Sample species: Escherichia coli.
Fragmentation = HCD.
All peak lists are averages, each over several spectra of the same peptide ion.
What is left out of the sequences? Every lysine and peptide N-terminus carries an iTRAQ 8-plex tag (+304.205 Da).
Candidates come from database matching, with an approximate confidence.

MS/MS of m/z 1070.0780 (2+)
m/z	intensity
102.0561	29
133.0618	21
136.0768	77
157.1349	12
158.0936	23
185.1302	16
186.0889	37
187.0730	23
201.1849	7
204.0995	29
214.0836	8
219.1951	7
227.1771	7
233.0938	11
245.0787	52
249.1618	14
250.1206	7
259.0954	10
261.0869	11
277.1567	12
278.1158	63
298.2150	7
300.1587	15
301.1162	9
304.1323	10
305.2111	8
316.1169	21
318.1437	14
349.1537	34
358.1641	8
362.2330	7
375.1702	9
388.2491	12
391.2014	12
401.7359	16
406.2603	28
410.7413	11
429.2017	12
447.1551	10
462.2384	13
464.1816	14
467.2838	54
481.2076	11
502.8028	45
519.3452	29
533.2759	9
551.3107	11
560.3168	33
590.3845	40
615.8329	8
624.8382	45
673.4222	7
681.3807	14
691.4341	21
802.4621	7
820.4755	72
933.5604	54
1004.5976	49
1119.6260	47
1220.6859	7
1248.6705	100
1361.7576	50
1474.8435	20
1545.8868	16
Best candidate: TLATELADELLAIYNAN
Probability: 99%
Elemental formula: C88[13C]7H155N22[15N]O32
Backbone bonds with an ion: 16 of 16
From protein: Aminopeptidase N (pepN, P04825)
Location: 647-663
Organism: Escherichia coli
Annotated peaks:
- b9, 1248.6705
- Imm-Y, 136.0768
- b5, 820.4755
- int YN, 278.1158
- b6, 933.5604
- int DE, 245.0787
- b10, 1361.7576
- b7, 1004.5976
- b8, 1119.6260
- b3, 590.3845
- y2-H2O, 186.0889
- int YNA, 349.1537
- b2, 519.3452
- Imm-E, 102.0561
- y2, 204.0995
- b1, 406.2603
- y2-NH3, 187.0730
- int ADE, 316.1169
- b4, 691.4341
- y1, 133.0618
- b11, 1474.8435
- b12, 1545.8868
- int LA, 185.1302
- int LAD, 300.1587
- y3, 318.1437
- y4-NH3, 464.1816
- int IY-CO, 249.1618
- int AIYN, 462.2384
- int LA-CO, 157.1349
- int ELAD, 429.2017
- int IYN, 391.2014
- int IY, 277.1567
- y4, 481.2076
- y3-NH3, 301.1162
- intact tag, 305.2111
- int DEL, 358.1641
- b4-H2O, 673.4222
- int LLA, 298.2150
- b5-H2O, 802.4621
- int YN-CO, 250.1206
- a9, 1220.6859
- int LL, 227.1771